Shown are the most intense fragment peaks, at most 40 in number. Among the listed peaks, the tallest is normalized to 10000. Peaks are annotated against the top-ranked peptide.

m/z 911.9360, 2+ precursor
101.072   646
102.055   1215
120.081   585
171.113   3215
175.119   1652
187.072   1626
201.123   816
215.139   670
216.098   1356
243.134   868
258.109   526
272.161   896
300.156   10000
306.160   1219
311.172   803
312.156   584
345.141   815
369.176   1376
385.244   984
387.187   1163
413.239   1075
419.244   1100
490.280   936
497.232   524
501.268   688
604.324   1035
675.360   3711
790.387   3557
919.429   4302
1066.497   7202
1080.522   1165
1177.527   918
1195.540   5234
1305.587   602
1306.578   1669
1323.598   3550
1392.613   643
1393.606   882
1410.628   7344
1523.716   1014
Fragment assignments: 300.156 b3, 1410.628 y12, 1066.497 y9, 1195.540 y10, 919.429 y8, 675.360 y6, 790.387 y7, 1323.598 y11, 171.113 b2, 1306.578 y11-NH3, 175.119 y1, 187.072 internal GE, 216.098 internal SQ, 306.160 y2, 102.055 Imm-E, 387.187 internal GELS, 419.244 y3, 413.239 b4, 604.324 y5, 1523.716 y13, 385.244 a4, 490.280 y4, 1177.527 y10-H2O, 272.161 a3, 1393.606 y12-NH3, 243.134 internal EL, 201.123 internal LS, 345.141 internal SQE, 215.139 internal EL-CO, 101.072 Imm-Q, 1392.613 y12-H2O, 1305.587 y11-H2O, 120.081 Imm-F, 258.109 internal QE
Candidates: {"IGELSQEFEDANALMR": "99%"}
Elemental formula: C77H123N21O28S
Matched intensity: 93%
Bond coverage: 14 of 15
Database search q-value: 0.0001
Source protein: Uncharacterized protein LOC116294163 (LOC116294163, A0A6P8HR47)
Observed mass: 1821.857 Da

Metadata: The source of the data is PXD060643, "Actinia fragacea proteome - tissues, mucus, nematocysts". Organism of origin: Actinia fragacea. Sample details: extract: SDT buffer protein extract, trypsin digest. Proteins were digested with trypsin. Recorded with HCD fragmentation (instrument: Q Exactive HF).